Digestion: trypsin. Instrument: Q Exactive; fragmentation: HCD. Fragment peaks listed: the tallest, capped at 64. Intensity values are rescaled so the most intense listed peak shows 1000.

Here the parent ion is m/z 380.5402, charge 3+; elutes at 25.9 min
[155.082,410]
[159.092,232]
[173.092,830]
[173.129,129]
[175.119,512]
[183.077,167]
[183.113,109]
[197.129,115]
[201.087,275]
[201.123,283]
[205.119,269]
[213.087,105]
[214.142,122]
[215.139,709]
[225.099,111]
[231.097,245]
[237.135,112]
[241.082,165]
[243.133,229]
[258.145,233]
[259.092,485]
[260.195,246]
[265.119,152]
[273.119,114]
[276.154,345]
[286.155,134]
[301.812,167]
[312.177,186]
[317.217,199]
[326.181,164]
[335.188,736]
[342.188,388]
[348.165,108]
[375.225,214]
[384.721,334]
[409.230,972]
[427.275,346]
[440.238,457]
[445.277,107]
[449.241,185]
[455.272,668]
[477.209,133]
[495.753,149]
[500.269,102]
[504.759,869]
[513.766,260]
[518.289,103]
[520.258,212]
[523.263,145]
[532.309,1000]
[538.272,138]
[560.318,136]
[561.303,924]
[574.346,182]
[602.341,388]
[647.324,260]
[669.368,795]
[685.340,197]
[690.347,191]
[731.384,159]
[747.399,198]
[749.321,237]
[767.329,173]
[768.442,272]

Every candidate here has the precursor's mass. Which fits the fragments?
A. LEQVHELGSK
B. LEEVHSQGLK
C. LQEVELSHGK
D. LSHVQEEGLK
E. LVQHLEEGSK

(B)

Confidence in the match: 99%
Ion assignments: 532.309 y5; 504.759 y9-H2O++; 669.368 y6; 335.188 y6++; 215.139 a2; 440.238 y8-H2O++; 384.721 y7++; 768.442 y7; 513.766 y9++; 260.195 y2; 258.145 y5-NH3++; 243.133 b2; 317.217 y3; 449.241 y8++; 326.181 y6-H2O++; 273.119 internal-SQG; 348.165 b6++; 445.277 y4
Probably mixed in: RQGIFEPHR, charge 3, m/z 380.54; its peaks: 175.119 y1; 312.177 y2; 342.188 b3; 409.230 y3; 455.272 b4; 538.272 y4; 602.341 b5; 685.340 y5; 731.384 b6